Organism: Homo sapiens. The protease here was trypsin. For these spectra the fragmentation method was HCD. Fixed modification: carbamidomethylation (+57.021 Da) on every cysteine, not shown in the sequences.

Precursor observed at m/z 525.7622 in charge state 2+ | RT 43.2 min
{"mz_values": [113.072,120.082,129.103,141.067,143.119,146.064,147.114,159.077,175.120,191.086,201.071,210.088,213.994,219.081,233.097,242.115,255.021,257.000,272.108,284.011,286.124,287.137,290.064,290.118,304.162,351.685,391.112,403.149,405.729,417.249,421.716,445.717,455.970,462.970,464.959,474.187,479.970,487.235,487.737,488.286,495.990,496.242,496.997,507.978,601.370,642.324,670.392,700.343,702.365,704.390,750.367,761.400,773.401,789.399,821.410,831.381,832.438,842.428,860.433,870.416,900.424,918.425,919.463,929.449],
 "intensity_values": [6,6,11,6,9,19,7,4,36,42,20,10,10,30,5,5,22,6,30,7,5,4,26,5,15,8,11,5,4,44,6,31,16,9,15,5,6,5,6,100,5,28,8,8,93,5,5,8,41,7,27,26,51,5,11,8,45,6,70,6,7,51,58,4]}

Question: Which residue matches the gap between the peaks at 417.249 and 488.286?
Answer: Delta = 71.037; match: alanine (A) (residue mass 71.037).

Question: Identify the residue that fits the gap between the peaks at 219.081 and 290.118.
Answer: The separation is 71.037, consistent with alanine (A) at residue mass 71.037.

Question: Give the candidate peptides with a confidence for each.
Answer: MSACLALER
Probability: 99%
Runners-up: none

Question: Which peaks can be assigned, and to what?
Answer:
141.067: int SA-H2O
159.077: int SA
175.120: y1
191.086: a2
201.071: b2-H2O
219.081: b2
272.108: b3-H2O
287.137: y2-NH3
290.118: b3
304.162: y2
417.249: y3
488.286: y4
601.370: y5
761.400: y6
832.438: y7